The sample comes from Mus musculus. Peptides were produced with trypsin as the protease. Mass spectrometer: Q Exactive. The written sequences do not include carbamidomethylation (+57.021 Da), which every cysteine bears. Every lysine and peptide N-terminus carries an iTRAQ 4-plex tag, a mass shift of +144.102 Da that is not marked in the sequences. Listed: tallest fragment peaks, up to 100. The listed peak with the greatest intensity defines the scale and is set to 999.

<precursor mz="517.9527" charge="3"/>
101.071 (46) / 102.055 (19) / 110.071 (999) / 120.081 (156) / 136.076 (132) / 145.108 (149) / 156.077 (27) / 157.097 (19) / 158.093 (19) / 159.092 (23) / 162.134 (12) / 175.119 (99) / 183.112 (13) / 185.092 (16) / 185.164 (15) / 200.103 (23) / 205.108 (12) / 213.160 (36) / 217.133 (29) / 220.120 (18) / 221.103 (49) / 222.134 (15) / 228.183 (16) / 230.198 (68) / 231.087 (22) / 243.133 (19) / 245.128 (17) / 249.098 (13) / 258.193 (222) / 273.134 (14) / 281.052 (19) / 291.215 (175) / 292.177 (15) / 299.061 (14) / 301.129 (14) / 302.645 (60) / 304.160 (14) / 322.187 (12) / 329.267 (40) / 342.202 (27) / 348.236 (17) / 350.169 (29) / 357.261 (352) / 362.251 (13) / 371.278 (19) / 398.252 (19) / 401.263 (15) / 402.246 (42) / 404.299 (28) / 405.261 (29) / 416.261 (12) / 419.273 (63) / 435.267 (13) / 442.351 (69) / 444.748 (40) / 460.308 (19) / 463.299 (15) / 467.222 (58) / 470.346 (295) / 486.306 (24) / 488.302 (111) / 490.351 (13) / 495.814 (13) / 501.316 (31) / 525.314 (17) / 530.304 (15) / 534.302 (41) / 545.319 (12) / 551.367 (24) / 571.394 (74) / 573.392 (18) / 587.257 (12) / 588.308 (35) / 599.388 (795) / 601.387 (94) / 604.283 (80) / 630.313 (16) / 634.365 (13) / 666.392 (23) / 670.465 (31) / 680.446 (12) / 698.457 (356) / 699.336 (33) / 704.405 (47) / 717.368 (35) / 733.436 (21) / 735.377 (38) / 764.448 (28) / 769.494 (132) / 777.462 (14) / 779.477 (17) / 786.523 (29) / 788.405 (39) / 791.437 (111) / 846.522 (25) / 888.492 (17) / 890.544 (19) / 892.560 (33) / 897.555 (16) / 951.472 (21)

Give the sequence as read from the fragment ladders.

With a charge of 3+, the precursor at m/z 517.9527 amounts to 1550.836 Da as a neutral molecule.

From a start of water plus a proton (19.018), the y ions read from the C-terminal end:
y1 175.119: +156.101 = R
y2 304.160: +129.041 = E
y3 467.222: +163.062 = Y
y4 604.283: +137.061 = H
y5 717.368: +113.085 = L/I
y6 788.405: +71.037 = A
y7 951.472: +163.067 = Y
How far from the last y ion to MH+? 600.37 = unidentified residues

We read the b series from the N-terminus, starting from a proton (1.007):
b1 258.193: +257.186 = L/I with the terminal +144.10
b2 357.261: +99.068 = V
b3 488.302: +131.041 = M
b4 601.387: +113.085 = L/I
b5 764.448: +163.061 = Y

Calculated mass 1550.840 Da; matched peptide LVMLYALHYER. The masses do not tell L from I, so that choice is not read from the ladders.

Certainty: very strong, 99%
Assigned peaks: 175.119 = y(1), 304.160 = y(2), 467.222 = y(3), 604.283 = y(4), 302.645 = y(4)^2, 717.368 = y(5), 788.405 = y(6), 951.472 = y(7), 258.193 = b(1), 357.261 = b(2), 488.302 = b(3), 601.387 = b(4), 764.448 = b(5), 158.093 = y(1)-NH3, 587.257 = y(4)-NH3, 230.198 = a(1), 329.267 = a(2), 460.308 = a(3), 573.392 = a(4), 322.187 = internal ALH, 102.055 = imm(E), 110.071 = imm(H), 136.076 = imm(Y), 145.108 = whole tag